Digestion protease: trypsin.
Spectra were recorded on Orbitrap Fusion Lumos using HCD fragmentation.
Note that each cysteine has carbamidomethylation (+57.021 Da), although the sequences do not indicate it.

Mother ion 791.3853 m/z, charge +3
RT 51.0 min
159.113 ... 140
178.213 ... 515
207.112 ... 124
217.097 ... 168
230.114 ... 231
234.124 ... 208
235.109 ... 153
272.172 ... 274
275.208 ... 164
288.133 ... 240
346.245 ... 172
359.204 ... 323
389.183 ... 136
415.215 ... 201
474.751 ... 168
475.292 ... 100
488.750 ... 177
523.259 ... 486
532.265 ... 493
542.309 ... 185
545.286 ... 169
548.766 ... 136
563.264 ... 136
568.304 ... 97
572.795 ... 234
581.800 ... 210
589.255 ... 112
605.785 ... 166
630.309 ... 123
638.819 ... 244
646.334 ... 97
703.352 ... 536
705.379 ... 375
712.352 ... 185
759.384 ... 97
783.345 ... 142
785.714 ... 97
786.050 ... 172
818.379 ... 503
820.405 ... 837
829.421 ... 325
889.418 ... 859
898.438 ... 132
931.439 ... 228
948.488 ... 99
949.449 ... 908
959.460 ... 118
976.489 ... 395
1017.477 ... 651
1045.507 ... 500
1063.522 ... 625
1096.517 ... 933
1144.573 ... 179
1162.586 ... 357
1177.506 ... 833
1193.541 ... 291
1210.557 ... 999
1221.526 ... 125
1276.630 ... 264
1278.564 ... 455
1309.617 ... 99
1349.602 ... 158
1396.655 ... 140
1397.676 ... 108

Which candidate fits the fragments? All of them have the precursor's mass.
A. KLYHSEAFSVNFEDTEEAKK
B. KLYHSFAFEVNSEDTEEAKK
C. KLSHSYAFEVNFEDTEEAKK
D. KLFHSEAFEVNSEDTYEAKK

It's A: KLYHSEAFSVNFEDTEEAKK.

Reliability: very high
Fragment matches: y2+ 275.208, y3+ 346.245, y4+ 475.292, y6+ 705.379, y7+ 820.405, y8+ 949.449, y9+ 1096.517, y9++ 548.766, y10+ 1210.557, y10++ 605.785, y11+ 1309.617, y12+ 1396.655, b4+ 542.309, b7+ 829.421, b7++ 415.215, b8+ 976.489, b8++ 488.750, b9+ 1063.522, b9++ 532.265, b10+ 1162.586, b10++ 581.800, b11+ 1276.630, b11++ 638.819, b12++ 712.352, y8-H2O+ 931.439, y10-NH3+ 1193.541, b8-NH3+ 959.460, b9-H2O+ 1045.507, b9-H2O++ 523.259, b10-H2O+ 1144.573, b10-H2O++ 572.795, b11-NH3++ 630.309, b12-H2O++ 703.352, prec-NH3+++ 785.714, prec-NH3+++ iso1 786.050
Likely also present: FSATCQADGTWSPR (2+, m/z 792.35): b2+ 235.109, y2+ 272.172, y3+ 359.204, y4+ 545.286, y5+ 646.334, y7+ 818.379, y8+ 889.418, y9+ 1017.477, y10+ 1177.506